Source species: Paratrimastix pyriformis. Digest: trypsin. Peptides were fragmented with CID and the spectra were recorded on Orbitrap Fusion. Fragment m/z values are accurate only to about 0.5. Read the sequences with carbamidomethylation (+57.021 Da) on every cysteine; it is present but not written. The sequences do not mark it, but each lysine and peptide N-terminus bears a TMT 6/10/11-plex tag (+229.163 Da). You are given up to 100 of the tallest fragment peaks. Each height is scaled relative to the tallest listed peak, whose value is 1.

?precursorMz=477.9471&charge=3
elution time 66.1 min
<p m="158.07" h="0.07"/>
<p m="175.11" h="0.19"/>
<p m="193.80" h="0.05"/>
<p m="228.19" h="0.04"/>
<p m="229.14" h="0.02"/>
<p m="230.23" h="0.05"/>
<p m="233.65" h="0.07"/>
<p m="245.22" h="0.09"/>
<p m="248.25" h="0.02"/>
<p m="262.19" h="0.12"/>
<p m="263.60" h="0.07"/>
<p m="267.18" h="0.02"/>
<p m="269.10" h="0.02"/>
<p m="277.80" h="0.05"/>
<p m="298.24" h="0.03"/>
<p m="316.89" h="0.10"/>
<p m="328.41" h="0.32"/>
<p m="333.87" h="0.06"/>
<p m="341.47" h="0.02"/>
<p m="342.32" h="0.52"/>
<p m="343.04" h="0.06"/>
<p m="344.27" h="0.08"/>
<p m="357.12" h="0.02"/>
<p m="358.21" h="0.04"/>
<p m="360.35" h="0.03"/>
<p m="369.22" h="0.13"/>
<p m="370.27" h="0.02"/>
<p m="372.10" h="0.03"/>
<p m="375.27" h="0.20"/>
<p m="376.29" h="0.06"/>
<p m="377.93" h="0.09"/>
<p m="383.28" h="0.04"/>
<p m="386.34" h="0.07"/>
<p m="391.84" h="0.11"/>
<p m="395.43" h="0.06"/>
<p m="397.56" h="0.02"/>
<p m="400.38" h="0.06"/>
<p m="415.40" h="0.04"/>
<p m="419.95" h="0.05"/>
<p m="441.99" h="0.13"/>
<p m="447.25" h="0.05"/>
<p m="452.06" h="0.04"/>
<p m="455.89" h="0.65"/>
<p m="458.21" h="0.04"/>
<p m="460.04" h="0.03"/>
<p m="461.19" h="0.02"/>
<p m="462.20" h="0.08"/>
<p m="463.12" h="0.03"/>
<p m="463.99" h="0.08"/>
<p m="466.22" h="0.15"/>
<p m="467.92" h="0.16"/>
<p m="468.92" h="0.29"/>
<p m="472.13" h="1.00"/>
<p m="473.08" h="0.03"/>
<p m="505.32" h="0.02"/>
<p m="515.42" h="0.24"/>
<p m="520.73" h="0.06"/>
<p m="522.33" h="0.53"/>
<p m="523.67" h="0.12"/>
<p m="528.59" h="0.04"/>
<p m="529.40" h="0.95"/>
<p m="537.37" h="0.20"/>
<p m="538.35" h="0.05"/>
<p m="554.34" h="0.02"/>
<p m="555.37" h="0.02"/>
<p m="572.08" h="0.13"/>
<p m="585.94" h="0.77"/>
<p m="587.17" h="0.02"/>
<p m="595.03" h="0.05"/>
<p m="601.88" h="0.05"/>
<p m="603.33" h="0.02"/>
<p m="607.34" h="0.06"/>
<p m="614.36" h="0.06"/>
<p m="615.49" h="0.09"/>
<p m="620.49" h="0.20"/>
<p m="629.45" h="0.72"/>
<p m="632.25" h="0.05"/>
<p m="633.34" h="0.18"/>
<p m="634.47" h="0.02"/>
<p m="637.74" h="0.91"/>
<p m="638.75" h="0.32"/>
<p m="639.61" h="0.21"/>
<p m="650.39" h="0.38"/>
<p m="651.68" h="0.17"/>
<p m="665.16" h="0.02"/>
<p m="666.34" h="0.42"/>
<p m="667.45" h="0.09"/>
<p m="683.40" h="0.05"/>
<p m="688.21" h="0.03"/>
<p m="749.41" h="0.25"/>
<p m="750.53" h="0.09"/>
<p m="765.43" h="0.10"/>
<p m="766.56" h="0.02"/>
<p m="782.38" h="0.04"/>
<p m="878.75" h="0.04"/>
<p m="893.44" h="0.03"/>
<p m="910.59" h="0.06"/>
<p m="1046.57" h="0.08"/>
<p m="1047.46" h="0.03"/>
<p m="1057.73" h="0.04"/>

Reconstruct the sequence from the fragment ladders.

Charge 3+ and m/z 477.9471 put the neutral mass of the precursor at 1430.819 Da.

y-ion series, C-terminus onward, starting at 19.018 (water plus a proton):
y1 175.11: +156.09 = R
y2 262.19: +87.08 = S
y3 375.27: +113.08 = L/I
y4 522.33: +147.06 = F
y5 650.39: +128.06 = Q
y6 749.41: +99.02 = V
y 1046.57: +297.16 = a gap that may be C(+57.02) + H (this step gives no order)
Last y -> MH+ (whole peptide): 385.26 = R with the terminal +229.16

The b series goes from the N-terminus, and its starting value is a proton (1.007):
b1 386.34: +385.33 = R with the terminal +229.16
b3 554.34: +168.00 = a gap that may be A + P (this step gives no order)
b4 683.40: +129.06 = E
b6 910.59: +227.19 = a gap that may be A + R, or L/I + N, or Q + V (this step gives no order)
b7 1057.73: +147.14 = F
From the last b ion up to MH+ less water: 356.09 = a stretch that the mass alone does not identify

Putting the steps together: R[gap 168.00]EVQFLSR. This is not a full sequence. L is written for L/I.

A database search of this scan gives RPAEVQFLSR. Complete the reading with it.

- PA: calculated 168.090, observed 168.00
The peptide's calculated mass is 1430.820 Da.

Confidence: 0.99
Peak identities: parent-18^3 (472.13) | b7^2 (529.40) | b8^2 (585.94) | b9^2 (629.45) | b6^2 (455.89) | y4 (522.33) | b4^2 (342.32) | y5 (650.39) | y6 (749.41) | b9-18^2 (620.49) | y3 (375.27) | b3-17 (537.37) | y1 (175.11) | y5-17 (633.34) | y8-18^2 or b2-17 (466.22) | y2 (262.19) | y9^2 (523.67) | b5^2 (391.84) | y5-18^2 (316.89) | b5-17 (765.43) | y2-17 (245.22) | y6+i (750.53) | y9 (1046.57) | y1-17 (158.07) | b1 (386.34) | y3+i (376.29) | b6 (910.59) | b3-17+i (538.35) | b4 (683.40) | b7 (1057.73) | y9+i (1047.46) | y4-17 (505.32) | b5-17+i (766.56) | b3 (554.34) | y5-17+i (634.47)